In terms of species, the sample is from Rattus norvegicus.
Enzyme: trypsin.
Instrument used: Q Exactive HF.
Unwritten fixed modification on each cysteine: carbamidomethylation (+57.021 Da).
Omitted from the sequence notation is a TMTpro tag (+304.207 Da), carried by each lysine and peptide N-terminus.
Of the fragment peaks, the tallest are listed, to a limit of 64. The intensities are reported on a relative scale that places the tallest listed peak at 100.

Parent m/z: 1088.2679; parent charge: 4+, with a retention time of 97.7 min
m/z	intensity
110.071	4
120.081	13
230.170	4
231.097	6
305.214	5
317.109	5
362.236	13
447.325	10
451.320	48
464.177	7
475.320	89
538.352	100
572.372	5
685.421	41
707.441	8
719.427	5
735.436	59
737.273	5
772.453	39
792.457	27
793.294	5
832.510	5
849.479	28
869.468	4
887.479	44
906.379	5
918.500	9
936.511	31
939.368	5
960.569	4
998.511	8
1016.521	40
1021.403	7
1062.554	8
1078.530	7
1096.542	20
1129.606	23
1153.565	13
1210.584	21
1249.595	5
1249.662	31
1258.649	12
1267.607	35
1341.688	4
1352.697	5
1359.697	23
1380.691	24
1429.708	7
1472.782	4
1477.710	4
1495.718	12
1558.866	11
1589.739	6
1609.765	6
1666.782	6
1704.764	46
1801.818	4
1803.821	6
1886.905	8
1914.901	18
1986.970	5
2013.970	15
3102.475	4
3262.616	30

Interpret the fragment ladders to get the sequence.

Precursor m/z 1088.2679 at 4+ works out to 4349.042 Da neutral mass.

The y ions, taken from the C-terminus, build up from water plus a proton (19.018):
y1 451.320: +432.302 = K(+304.21)
y2 538.352: +87.032 = S
y3 685.421: +147.069 = F
y4 772.453: +87.032 = S
y5 887.479: +115.026 = D
y6 1016.521: +129.042 = E
y7 1129.606: +113.085 = L/I
y8 1258.649: +129.043 = E
y9 1359.697: +101.048 = T
y10 1472.782: +113.085 = L/I
Interval from the last y ion to the full peptide (MH+): 2877.27 = an open gap

b series from the N-terminal end, starting value H+ (1.007):
b1 362.236: +361.229 = G with the terminal +304.21
b2 475.320: +113.084 = L/I
b3 572.372: +97.052 = P
b4 735.436: +163.064 = Y
b5 792.457: +57.021 = G
b6 849.479: +57.022 = G
b7 936.511: +87.032 = S
b8 1096.542: +160.031 = C(+57.02)
b9 1153.565: +57.023 = G
b10 1210.584: +57.019 = G
b11 1267.607: +57.023 = G
b12 1380.691: +113.084 = L/I
b13 1495.718: +115.027 = D
b? 1609.765: +114.047 = a gap consistent with N, or G + G
b? 1666.782: +57.017 = G

Joining the ladders at b 1666.782 and y 1472.782: 1211.49 = an open gap

These steps get as far as GLPYGGSCGGGLD[114.047]G[1211.49]LTELEDSFSK, leaving the gaps open. Any L could be I.

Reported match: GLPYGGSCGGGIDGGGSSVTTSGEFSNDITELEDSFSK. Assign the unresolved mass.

114.047 = GG (calculated 114.043)
1211.49 = SSVTTSGEFSND (calculated 1211.494)
Calculated mass 4349.041 Da; observed 4349.042 Da.

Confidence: very high
Labelled peaks: 451.320 (y1); 538.352 (y2); 685.421 (y3); 772.453 (y4); 887.479 (y5); 1016.521 (y6); 1129.606 (y7); 1258.649 (y8); 1359.697 (y9); 1472.782 (y10); 362.236 (b1); 475.320 (b2); 572.372 (b3); 735.436 (b4); 792.457 (b5); 849.479 (b6); 936.511 (b7); 1096.542 (b8); 1153.565 (b9); 1210.584 (b10); 1267.607 (b11); 1380.691 (b12); 1495.718 (b13); 1609.765 (b15); 1666.782 (b16); 869.468 (y5-H2O); 998.511 (y6-H2O); 1341.688 (y9-H2O); 918.500 (b7-H2O); 1078.530 (b8-H2O); 1249.595 (b11-H2O); 1477.710 (b13-H2O); 447.325 (a2); 707.441 (a4); 1352.697 (a12); 231.097 (int. TE); 317.109 (int. SND); 464.177 (int. FSND); 120.081 (imm F); 305.214 (intact tag)